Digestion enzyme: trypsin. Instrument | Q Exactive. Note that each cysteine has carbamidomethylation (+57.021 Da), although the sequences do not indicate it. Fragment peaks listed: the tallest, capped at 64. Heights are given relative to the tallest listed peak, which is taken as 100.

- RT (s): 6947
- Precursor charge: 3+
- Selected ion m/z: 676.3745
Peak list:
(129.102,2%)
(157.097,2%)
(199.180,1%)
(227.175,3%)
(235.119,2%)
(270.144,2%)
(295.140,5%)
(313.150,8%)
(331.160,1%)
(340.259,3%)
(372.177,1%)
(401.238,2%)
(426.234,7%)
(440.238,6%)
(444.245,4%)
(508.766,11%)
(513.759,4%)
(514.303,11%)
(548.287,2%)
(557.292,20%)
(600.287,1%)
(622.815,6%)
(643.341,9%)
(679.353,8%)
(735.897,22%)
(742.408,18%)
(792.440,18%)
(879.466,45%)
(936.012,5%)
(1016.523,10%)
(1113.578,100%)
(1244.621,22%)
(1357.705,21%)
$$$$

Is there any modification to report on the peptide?
Yes, this peptide carries carbamylation on the N-terminus.

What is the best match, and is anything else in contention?
* [Carbamyl]-LSSLIILMPHHVEPLER: 0.85

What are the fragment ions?
  129.102 a1
  157.097 b1
  199.180 LI-CO internal
  227.175 LI internal
  235.119 PH internal
  313.150 b3-H2O
  331.160 b3
  340.259 LII internal
  372.177 PHH internal
  401.238 SSLI internal
  426.234 b4-H2O
  440.238 y7 2+
  444.245 b4
  508.766 y8 2+
  514.303 y4
  548.287 y9-H2O 2+
  557.292 y9 2+
  600.287 PHHVE internal
  622.815 y10 2+
  643.341 y5
  679.353 y11 2+
  735.897 y12 2+
  742.408 y6
  792.440 y13 2+
  879.466 y7
  936.012 y16 2+
  1016.523 y8
  1113.578 y9
  1244.621 y10
  1357.705 y11

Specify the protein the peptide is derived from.
Serpin H1 (SERPINH1, P50454), residues 264 to 280.